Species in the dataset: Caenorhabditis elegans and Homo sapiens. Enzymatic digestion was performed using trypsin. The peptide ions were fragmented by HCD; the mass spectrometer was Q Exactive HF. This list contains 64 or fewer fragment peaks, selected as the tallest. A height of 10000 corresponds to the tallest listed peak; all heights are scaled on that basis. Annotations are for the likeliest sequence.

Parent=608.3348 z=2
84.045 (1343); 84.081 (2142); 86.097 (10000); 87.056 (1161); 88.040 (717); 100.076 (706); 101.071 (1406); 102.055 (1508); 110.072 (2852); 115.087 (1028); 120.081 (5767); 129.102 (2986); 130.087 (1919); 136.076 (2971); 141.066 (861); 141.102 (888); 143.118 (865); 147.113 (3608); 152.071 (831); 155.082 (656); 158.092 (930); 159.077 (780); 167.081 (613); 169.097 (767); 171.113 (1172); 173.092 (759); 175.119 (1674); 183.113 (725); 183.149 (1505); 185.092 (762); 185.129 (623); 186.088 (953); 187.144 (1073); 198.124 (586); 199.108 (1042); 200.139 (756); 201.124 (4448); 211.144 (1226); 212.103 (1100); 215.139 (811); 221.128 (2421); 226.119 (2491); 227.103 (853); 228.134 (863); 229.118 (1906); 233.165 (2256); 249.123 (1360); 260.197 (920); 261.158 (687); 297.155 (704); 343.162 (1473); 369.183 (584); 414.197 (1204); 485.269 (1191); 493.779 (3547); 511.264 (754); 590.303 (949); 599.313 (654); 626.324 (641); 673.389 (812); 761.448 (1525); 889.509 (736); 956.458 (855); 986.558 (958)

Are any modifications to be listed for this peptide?
Modifications to report: none.

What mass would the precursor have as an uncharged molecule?
1214.655 Da, which is the difference m/z − 1.00728 multiplied by 2.

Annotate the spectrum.
84.045 -> E-H2O immonium; 84.081 -> K-NH3 immonium; 86.097 -> L/I immonium; 101.071 -> Q immonium; 102.055 -> E immonium; 129.102 -> y1-H2O+; 130.087 -> y1-NH3+; 141.066 -> b2-H2O+; 147.113 -> y1+; 159.077 -> b2+; 212.103 -> b3-H2O+; 260.197 -> y2+; 297.155 -> internal APQ; 485.269 -> y9-NH3++; 493.779 -> y9++; 673.389 -> y6-NH3+; 761.448 -> y7+; 889.509 -> y8+; 956.458 -> b10+; 986.558 -> y9+

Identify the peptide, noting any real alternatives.
1. ASAPQAEVTTLK (99%)

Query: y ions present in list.
y1, y2, y7, y8 and y9.

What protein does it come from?
Cytochrome b-c1 complex subunit 1, mitochondrial (ucr-1, P98080, Caenorhabditis elegans), residues 33 to 44.